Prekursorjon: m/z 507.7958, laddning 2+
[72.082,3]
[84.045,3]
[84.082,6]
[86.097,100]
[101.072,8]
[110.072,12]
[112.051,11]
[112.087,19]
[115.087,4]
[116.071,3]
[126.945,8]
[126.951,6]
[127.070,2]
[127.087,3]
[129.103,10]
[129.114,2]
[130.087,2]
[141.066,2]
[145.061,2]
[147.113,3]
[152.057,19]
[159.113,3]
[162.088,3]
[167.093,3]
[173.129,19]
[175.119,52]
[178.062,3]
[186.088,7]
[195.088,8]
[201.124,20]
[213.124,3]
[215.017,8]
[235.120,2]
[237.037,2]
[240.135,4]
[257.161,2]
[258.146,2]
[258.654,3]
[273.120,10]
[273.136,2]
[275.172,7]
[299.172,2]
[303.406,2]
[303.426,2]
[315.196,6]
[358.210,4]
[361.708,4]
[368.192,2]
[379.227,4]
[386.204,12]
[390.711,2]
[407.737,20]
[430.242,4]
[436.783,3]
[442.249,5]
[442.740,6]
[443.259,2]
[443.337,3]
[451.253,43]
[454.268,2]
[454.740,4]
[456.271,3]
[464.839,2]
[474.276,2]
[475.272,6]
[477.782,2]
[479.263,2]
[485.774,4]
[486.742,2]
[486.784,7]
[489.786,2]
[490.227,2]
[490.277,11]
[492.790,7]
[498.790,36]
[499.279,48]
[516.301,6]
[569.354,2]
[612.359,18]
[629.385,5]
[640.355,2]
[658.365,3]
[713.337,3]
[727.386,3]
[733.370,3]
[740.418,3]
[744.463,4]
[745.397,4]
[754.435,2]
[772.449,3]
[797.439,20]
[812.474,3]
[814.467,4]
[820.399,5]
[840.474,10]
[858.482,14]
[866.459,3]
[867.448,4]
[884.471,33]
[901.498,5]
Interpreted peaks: 175.119 y1 +R | 516.301 y4 +GQR | 258.654 y4(2+) | 629.385 y5 +L | 315.196 y5(2+) | 379.227 y6(2+) +Q | 814.467 y7 +G | 407.737 y7(2+) | 901.498 y8 +S | 451.253 y8(2+) | 201.124 b2 +IS | 258.146 b3 +G | 386.204 b4 +Q | 840.474 b8 | 442.249 y3-NH3 | 612.359 y5-NH3 | 740.418 y6-NH3 | 797.439 y7-NH3 | 884.471 y8-NH3 | 442.740 y8-NH3(2+) | 240.135 b3-H2O | 368.192 b4-H2O | 173.129 a2 | 358.210 a4 | 812.474 a8 | 498.790 prec-H2O(2+) | 145.061 internal-SG | 186.088 internal-GQ | 273.120 internal-SGQ | 299.172 internal-GQL | 84.045 Imm-Q-NH3 | 86.097 Imm-L/I | 101.072 Imm-Q | 112.087 Imm-R-NH3 | 129.114 Imm-R
Match: ISGQLGQRR
Assignment confidence: secure, 99%
Modified residues: none; Chemical formula: C41H75N17O13; Error: +4.0 ppm; Share of listed intensity explained: 61%; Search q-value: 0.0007; Precursor neutral mass: 1013.577 Da

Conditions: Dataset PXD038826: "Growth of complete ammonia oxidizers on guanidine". The sample derives from Candidatus Nitrospira inopinata. Protease: trypsin. The spectra come from Q Exactive HF, and fragmentation was by HCD.